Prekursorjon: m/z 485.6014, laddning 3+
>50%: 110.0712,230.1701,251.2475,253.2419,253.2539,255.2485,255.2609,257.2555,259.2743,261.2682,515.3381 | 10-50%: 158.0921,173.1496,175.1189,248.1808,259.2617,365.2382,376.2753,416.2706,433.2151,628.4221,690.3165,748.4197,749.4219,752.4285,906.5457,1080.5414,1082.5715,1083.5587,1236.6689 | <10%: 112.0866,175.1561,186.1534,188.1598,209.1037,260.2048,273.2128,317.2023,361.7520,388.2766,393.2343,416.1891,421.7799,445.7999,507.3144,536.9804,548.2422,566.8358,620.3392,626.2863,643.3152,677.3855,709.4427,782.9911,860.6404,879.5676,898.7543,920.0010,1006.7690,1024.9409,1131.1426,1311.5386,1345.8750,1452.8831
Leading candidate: [TMT6plex]-SVVIHAADSGGGR
How sure: secure
Formula: C58[13C]4H104N19[15N]O20; Monoisotopic mass: 1453.7840 Da; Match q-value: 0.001; From protein: Superoxide dismutase copper/zinc binding domain-containing protein (MGAL_10B058627, A0A8B6GG59); Location: 575-587; Protein's organism: Mytilus galloprovincialis; Residues the ladder does not order: S9-G12
Peak annotations: 110.0712 imm H, 230.1701 intact tag, 515.3381 b3+, 416.2706 b2+, 628.4221 b4+, 433.2151 y5+, 690.3165 y8+, 175.1189 y1+, 158.0921 y1-NH3+, 317.2023 b1+, 112.0866 imm R-NH3, 388.2766 a2+, 548.2422 y6+, 416.1891 y5-NH3+

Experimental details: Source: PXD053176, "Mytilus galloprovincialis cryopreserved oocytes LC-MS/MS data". The sample material stems from Mytilus galloprovincialis. Conditions of this sample: material: oocytes; multiplexed conditions: seawater control, DMSO 1.5 M, ethylene glycol 1.5 M, each cryoprotectant with flash freezing or monitored slow freezing; fraction: 7. Digestion was done with trypsin. Acquisition instrument: LTQ Orbitrap Elite.